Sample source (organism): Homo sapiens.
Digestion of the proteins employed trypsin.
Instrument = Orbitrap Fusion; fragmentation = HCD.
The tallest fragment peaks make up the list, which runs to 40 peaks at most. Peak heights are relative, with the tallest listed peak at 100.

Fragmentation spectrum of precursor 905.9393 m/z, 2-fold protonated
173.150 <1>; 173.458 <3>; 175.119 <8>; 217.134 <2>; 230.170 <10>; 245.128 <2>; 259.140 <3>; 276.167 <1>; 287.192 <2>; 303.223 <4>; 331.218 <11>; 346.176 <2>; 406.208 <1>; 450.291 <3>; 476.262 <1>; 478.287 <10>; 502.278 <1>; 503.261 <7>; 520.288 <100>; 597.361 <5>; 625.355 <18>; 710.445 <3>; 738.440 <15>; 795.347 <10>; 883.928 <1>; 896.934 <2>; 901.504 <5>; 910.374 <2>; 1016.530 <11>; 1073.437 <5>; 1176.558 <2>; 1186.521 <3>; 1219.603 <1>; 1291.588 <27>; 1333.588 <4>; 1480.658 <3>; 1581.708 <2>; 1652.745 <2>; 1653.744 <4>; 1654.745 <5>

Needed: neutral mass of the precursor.
Taking the proton mass 1.00728 off the m/z and then multiplying by 2 gives 1809.864 Da.

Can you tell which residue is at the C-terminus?
That is arginine (R).

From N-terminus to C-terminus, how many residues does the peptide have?
The peptide is 12 residues long.

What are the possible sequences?
(tmt)-TFFIYDC(cam)DPFTR 99%

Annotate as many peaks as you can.
y4 (520.288); b8 (1291.588); b3 (625.355); b4 (738.440); b6 (1016.530); b1 (331.218); whole tag (230.170); y6 (795.347); b2 (478.287); y1 (175.119); y4-NH3 (503.261); y8 (1073.437); b5 (901.504); a3 (597.361); a1 (303.223); y10 (1333.588); y11 (1480.658); y2-NH3 (259.140); y9 (1186.521); a2 (450.291); a4 (710.445); int PF-CO (217.134); precursor-H2O++ (896.934); int PF (245.128); y7 (910.374); b7 (1176.558); int PFT (346.176); y2 (276.167); y4-H2O (502.278); y3-NH3 (406.208)